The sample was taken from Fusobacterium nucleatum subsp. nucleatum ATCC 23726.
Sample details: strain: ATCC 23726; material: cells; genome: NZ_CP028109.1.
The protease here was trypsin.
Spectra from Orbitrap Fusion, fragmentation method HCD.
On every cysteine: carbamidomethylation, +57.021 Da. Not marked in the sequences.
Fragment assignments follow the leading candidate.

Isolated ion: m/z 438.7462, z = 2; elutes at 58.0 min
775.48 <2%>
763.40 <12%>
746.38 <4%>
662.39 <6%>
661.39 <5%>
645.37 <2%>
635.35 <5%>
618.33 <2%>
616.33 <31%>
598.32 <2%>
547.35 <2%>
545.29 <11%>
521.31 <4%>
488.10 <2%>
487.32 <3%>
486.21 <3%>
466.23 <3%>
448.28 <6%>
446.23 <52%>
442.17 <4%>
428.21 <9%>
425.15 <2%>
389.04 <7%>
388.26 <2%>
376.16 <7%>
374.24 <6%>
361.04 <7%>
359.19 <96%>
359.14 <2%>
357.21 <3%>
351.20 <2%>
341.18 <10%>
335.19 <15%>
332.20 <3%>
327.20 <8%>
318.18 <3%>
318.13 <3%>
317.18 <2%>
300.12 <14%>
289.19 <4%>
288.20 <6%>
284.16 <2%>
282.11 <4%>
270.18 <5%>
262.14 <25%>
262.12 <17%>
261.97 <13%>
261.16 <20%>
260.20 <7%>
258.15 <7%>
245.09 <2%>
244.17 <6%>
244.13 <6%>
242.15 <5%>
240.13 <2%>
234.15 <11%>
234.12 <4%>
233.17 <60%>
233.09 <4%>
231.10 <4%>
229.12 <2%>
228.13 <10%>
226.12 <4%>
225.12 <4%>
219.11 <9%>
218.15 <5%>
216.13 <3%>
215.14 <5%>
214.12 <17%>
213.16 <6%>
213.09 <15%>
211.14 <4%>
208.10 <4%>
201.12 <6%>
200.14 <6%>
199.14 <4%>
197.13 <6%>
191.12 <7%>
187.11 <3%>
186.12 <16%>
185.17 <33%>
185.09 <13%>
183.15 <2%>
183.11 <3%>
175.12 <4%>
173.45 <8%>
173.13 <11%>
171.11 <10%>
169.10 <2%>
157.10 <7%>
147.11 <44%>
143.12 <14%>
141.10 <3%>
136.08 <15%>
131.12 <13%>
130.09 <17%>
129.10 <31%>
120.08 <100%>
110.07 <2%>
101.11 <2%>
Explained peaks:
y1 +K 147.11
y2 +D 262.14
y3 +P 359.19
y4 +S 446.23
y5 +V 545.29
y6 +A 616.33
y7 +F 763.40
b2 +LF 261.16
b3 +A 332.20
y1-H2O 129.10
y1-NH3 130.09
y2-H2O 244.13
y3-H2O 341.18
y4-H2O 428.21
y6-H2O 598.32
a2 233.17
int. AV-CO 143.12
int. SP-CO 157.10
int. VS-H2O 169.10
int. AV 171.11
int. SP 185.09
int. VS 187.11
int. FA-CO 191.12
int. PD 213.09
int. FA 219.11
int. AVS-H2O 240.13
int. AVS 258.15
int. SPD-H2O 282.11
int. VSP 284.16
int. SPD 300.12
int. FAV 318.18
immonium K 101.11
immonium F 120.08
Ranked matches:
1. LFAVSPDK (0.99)
PTMs: none | Error: +2.9 ppm | From protein: Tetratricopeptide repeat protein (HMPREF0397_1026, D5RCU1) | Protein positions: 396-403 | Species: Fusobacterium nucleatum | Observed mass: 875.478 Da | Order not shown by the fragments: none
Likely interfering peptide: VINVLTSK (2+), giving b2 213.16, y2 234.15, b3 327.20, y3 335.19, y4 448.28, y5 547.35, y6 661.39